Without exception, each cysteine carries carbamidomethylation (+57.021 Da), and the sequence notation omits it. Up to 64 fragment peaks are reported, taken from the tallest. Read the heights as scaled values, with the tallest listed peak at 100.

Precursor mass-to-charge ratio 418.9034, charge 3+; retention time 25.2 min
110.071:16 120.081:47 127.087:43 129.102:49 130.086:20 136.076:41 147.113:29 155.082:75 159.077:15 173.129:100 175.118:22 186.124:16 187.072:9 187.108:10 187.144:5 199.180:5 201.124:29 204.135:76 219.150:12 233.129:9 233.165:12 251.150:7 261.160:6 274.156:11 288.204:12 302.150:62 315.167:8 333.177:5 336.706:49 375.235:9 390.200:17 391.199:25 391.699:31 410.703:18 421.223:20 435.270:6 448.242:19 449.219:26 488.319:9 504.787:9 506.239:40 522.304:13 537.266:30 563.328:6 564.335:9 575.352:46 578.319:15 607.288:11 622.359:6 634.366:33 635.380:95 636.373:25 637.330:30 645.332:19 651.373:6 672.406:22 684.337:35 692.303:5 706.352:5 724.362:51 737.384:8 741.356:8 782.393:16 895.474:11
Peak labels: [(175.118, "y1 +R"), (288.204, "y2 +L"), (645.332, "y5 +NNE"), (782.393, "y6 +H"), (391.699, "y6^2+"), (895.474, "y7 +L"), (448.242, "y7^2+"), (504.787, "y8^2+ +I"), (578.319, "y9^2+ +F"), (219.150, "a2"), (110.071, "imm H"), (120.081, "imm F")]
Suggested sequence: VFILHNNELR - probable
Calculated monoisotopic mass: 1253.6881 Da
Matched intensity: 15%
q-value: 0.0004
Precursor neutral mass: 1253.688 Da
Order not shown by the fragments: N6-E8
Likely interfering peptide: YPSILSR, charge 2, m/z 418.24; its peaks: y3 375.235, y4 488.319, y5 575.352, y6 672.406

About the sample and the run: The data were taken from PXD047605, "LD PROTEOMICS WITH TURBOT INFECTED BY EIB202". The sample originates from Scophthalmus maximus. Conditions of this sample: material: liver lipid droplets; time: 48 hours post-injection; treatment: PBS injection (control). Digestion was done with trypsin. Fragmentation by HCD; spectra measured on Q Exactive HF.